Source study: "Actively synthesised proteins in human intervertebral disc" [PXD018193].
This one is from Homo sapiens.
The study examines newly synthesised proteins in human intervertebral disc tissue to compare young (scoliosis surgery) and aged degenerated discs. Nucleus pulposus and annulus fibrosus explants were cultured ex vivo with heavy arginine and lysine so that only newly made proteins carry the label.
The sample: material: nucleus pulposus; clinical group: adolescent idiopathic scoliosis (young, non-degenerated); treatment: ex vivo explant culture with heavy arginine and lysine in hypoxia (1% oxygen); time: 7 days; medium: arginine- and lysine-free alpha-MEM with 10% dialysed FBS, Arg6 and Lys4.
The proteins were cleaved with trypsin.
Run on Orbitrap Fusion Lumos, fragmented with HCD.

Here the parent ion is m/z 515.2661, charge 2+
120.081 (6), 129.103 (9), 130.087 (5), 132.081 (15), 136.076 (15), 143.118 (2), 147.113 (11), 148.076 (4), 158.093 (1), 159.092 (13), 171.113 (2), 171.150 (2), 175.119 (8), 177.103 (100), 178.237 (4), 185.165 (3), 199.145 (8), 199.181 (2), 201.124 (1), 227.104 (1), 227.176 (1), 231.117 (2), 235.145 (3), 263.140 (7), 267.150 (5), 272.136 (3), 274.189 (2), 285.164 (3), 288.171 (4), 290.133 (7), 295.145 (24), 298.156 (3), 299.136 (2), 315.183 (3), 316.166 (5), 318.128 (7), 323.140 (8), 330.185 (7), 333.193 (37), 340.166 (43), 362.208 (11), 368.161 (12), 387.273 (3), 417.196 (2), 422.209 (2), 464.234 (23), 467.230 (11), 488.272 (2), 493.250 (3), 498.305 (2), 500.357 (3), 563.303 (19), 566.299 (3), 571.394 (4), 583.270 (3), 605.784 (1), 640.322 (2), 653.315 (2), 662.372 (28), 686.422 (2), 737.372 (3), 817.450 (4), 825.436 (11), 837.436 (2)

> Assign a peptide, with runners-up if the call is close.
(cam)-FYVVMWK
Conf.: 90%

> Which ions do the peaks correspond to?
177.103: a1
340.166: a2
333.193: y2
662.372: y5
464.234: y3
563.303: y4
136.076: immonium Y
159.092: immonium W
368.161: b2
825.436: y6
467.230: b3
362.208: internal YVV
147.113: y1
129.103: y1-H2O
199.145: internal VV
330.185: internal VVM
263.140: internal YV
318.128: internal MW
290.133: internal MW-CO
120.081: immonium F
130.087: y1-NH3
316.166: y2-NH3
235.145: internal YV-CO
315.183: y2-H2O
493.250: internal YVVM
566.299: b4
417.196: internal VMW
171.150: internal VV-CO
231.117: internal VM

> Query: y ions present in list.
y1, y2, y3, y4, y5 and y6.

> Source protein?
Thrombospondin-1 (THBS1, P07996), residues 1035 to 1041; it is shared, with other genes numbering 4.

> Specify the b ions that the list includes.
b2, b3 and b4.